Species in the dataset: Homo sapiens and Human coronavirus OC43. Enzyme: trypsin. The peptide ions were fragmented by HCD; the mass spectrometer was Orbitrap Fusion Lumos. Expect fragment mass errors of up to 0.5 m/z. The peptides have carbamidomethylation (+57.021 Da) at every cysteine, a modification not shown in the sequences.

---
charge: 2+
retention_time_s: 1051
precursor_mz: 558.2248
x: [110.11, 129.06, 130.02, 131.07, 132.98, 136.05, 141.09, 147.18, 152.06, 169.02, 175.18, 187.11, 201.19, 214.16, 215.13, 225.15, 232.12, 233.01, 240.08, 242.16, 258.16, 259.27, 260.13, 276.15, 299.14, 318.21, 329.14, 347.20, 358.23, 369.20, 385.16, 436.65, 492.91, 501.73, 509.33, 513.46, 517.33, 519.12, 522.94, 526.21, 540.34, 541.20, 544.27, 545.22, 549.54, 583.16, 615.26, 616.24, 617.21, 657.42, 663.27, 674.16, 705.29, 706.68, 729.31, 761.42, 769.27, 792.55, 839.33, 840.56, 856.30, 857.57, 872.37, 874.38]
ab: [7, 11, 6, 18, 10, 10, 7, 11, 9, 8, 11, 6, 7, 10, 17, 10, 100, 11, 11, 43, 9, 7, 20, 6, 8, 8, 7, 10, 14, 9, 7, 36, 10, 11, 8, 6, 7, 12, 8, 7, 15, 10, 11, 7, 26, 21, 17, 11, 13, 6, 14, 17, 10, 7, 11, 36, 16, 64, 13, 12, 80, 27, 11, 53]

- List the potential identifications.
  CVSWM(ox)CTR
P(correct): 99%

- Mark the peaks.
  132.98: a1; 175.18: y1; 232.12: a2; 242.16: b2-H2O; 258.16: y2-H2O; 260.13: b2; 276.15: y2; 329.14: b3-H2O; 347.20: b3; 385.16: y5^2; 549.54: precursor-H2O^2; 583.16: y4; 769.27: y5; 839.33: y6-NH3; 856.30: y6

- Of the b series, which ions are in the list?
  b2 and b3.

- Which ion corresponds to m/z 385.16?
  Assignment for m/z 385.16: y5^2, i.e. the last 5 residues (WMCTR), charge 2+.

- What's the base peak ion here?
  m/z 232.12 is due to a2, that is, the first 2 residues (CV), charge 1+, minus CO.

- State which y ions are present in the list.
  y1, y2, y4, y5 and y6.